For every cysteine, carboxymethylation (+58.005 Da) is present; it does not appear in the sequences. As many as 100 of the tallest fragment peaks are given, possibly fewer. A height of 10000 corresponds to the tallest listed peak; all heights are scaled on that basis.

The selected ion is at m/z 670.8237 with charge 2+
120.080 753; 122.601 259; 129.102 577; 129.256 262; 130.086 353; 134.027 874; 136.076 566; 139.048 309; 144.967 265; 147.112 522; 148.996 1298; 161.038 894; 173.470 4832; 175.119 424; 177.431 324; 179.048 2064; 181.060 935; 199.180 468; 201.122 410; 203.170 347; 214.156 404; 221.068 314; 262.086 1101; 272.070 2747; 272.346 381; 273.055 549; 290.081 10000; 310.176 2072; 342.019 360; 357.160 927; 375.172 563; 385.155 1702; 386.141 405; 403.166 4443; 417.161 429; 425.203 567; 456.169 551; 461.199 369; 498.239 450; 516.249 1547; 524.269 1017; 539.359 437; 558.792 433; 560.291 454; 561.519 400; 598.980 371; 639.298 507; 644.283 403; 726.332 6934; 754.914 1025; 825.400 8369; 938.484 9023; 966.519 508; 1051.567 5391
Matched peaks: 129.102 y1-18, 130.086 y1-17, 134.027 a1, 136.076 imm(Y), 147.112 y1, 262.086 a2, 272.070 b2-18, 273.055 b2-17, 290.081 b2, 310.176 y2, 375.172 a3, 385.155 b3-18, 386.141 b3-17, 403.166 b3, 417.161 int(SDVD), 425.203 y3, 498.239 b4-18, 516.249 b4, 524.269 y4, 639.298 y5, 726.332 y6, 825.400 y7, 938.484 y8, 1051.567 y9
Candidate sequences:
1) CQILVSDVDYK [very strong]
Chemical formula: C58H93N13O21S | Matched intensity: 74% | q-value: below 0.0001 | Observed mass: 1339.633 Da | Order taken from the database: C1-Q2

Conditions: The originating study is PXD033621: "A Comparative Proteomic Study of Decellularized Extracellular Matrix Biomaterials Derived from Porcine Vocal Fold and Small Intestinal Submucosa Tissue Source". This sample is of Sus scrofa origin. Sample conditions: material: vocal fold; treatment: native (not decellularized). Proteins were digested with trypsin. Mass spectrometer: Orbitrap Fusion.